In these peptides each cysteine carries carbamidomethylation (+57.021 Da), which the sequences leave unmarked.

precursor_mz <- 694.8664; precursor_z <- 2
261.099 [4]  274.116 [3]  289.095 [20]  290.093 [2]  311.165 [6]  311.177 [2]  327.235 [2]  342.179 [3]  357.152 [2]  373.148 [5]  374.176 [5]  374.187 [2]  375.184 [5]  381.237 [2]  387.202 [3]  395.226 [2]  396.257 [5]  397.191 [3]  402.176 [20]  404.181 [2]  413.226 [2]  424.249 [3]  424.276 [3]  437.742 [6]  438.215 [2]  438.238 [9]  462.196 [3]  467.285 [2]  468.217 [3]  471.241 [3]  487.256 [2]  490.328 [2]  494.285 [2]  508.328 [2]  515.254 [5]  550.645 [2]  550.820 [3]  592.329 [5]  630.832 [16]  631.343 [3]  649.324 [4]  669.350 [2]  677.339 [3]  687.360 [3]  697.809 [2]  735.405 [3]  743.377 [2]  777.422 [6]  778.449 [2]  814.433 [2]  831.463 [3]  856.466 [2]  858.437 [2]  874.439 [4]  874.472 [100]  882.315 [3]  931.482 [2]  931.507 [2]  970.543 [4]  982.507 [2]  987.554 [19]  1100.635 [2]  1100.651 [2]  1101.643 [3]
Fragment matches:
  649.324 y5
  777.422 y6 +K
  874.472 y7 +P
  437.742 y7^2+
  987.554 y8 +L
  494.285 y8^2+
  1100.651 y9 +L
  550.820 y9^2+
  630.832 y10^2+ +C
  289.095 b3 +GAC
  402.176 b4 +L
  515.254 b5 +L
  856.466 y7-H2O
  970.543 y8-NH3
  261.099 a3
  387.202 int(CLL)
Best match: GACLLPKIETMR (99%)
Modifications: only the fixed ones
Formula: C59H105N17O17S2
Calculated monoisotopic mass: 1387.7316 Da
Error: -9.6 ppm
Share of listed intensity explained: 61%
Bonds covered: 6 of 11
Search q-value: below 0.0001
Order not shown by the fragments: G1-A2, I8-R12

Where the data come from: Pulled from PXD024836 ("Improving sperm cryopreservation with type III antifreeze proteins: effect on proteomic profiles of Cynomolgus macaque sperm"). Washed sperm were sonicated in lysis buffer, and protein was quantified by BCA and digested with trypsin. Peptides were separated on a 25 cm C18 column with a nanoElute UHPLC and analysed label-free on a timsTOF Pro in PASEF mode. Experimental condition: organism: Macaca fascicularis; material: sperm. The protease used was trypsin. Tandem mass spectra were obtained on timsTOF Pro.